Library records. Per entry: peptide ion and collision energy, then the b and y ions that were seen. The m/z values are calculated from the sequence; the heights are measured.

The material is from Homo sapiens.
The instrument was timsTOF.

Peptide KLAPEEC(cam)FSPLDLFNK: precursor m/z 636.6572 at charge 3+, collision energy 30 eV
pic 242.186 / 902 = b2
pic 313.223 / 313 = b3
pic 334.684 / 611 = b6++
pic 408.224 / 552 = y3
pic 414.700 / 432 = b7++
pic 423.740 / 529 = y7++
pic 467.256 / 440 = y8++
pic 521.308 / 999 = y4
pic 531.750 / 410 = b9++
pic 539.319 / 343 = b5
pic 620.805 / 485 = y10++
pic 636.335 / 783 = y5
pic 668.361 / 410 = b6
pic 749.419 / 410 = y6
pic 828.392 / 418 = b7
pic 846.472 / 313 = y7
pic 933.504 / 567 = y8
pic 975.460 / 246 = b8
pic 1062.492 / 253 = b9
pic 1080.572 / 425 = y9
pic 1387.656 / 82 = b12

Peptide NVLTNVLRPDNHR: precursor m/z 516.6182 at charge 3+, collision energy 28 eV
pic 397.704 / 230 = y6++
pic 426.221 / 216 = y3
pic 428.250 / 233 = b4
pic 454.246 / 271 = y7++
pic 503.781 / 351 = y8++
pic 541.248 / 195 = y4
pic 560.802 / 623 = y9++
pic 611.326 / 487 = y10++
pic 618.838 / 205 = b11++
pic 638.300 / 366 = y5
pic 667.868 / 999 = y11++
pic 717.402 / 289 = y12++
pic 754.446 / 181 = b7
pic 794.402 / 247 = y6
pic 910.547 / 216 = b8

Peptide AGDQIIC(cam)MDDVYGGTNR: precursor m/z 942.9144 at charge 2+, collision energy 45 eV
pic 372.151 / 415 = b4
pic 447.231 / 512 = y4
pic 485.235 / 999 = b5
pic 504.252 / 325 = y5
pic 598.320 / 295 = b6
pic 667.316 / 277 = y6
pic 758.350 / 187 = b7
pic 766.384 / 505 = y7
pic 881.411 / 223 = y8
pic 996.438 / 367 = y9
pic 1004.418 / 301 = b9
pic 1127.479 / 361 = y10
pic 1218.513 / 60 = b11
pic 1287.509 / 343 = y11
pic 1400.593 / 229 = y12

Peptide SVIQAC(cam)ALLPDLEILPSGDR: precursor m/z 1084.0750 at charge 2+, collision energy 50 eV
pic 428.250 / 999 = b4
pic 499.287 / 379 = b5
pic 531.252 / 940 = y5
pic 644.336 / 343 = y6
pic 659.318 / 255 = b6
pic 730.355 / 416 = b7
pic 757.420 / 335 = y7
pic 843.439 / 642 = b8
pic 886.463 / 401 = y8
pic 956.523 / 561 = b9
pic 1211.627 / 627 = y11
pic 1324.711 / 496 = y12

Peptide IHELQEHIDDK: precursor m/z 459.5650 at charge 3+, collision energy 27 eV
pic 380.193 / 635 = b3
pic 490.251 / 457 = y4
pic 493.277 / 271 = b4
pic 499.251 / 194 = y8++
pic 500.764 / 999 = b8++
pic 558.278 / 705 = b9++
pic 563.772 / 805 = y9++
pic 627.310 / 883 = y5
pic 632.302 / 589 = y10++
pic 750.378 / 70 = b6
pic 756.352 / 116 = y6
pic 884.411 / 77 = y7

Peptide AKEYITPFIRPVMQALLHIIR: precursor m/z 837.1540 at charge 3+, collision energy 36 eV
pic 492.245 / 149 = b4
pic 605.329 / 383 = b5
pic 706.377 / 675 = b6
pic 708.406 / 428 = b12++
pic 873.474 / 999 = b15++
pic 902.543 / 688 = y15++
pic 953.066 / 448 = y16++
pic 986.558 / 357 = b17++
pic 1009.608 / 357 = y17++
pic 1091.140 / 629 = y18++
pic 1111.630 / 292 = b19++

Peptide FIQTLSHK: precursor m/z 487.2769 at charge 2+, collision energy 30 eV
pic 284.172 / 999 = y2
pic 371.204 / 605 = y3
pic 389.218 / 798 = b3
pic 484.288 / 543 = y4
pic 585.336 / 421 = y5
pic 713.394 / 902 = y6
pic 826.478 / 430 = y7
pic 827.441 / 447 = b7

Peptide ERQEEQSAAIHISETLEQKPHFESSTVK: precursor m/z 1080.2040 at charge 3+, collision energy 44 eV
pic 672.295 / 94 = b5
pic 696.847 / 584 = b12++
pic 797.404 / 519 = y7
pic 804.884 / 999 = b14++
pic 976.471 / 537 = b17++
pic 1031.516 / 462 = y9
pic 1049.034 / 820 = y18++
pic 1105.576 / 631 = y19++
pic 1284.159 / 151 = y23++

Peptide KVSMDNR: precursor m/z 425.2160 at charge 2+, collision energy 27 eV
pic 289.162 / 203 = y2
pic 535.229 / 64 = y4
pic 561.270 / 48 = b5
pic 622.261 / 999 = y5
pic 721.330 / 238 = y6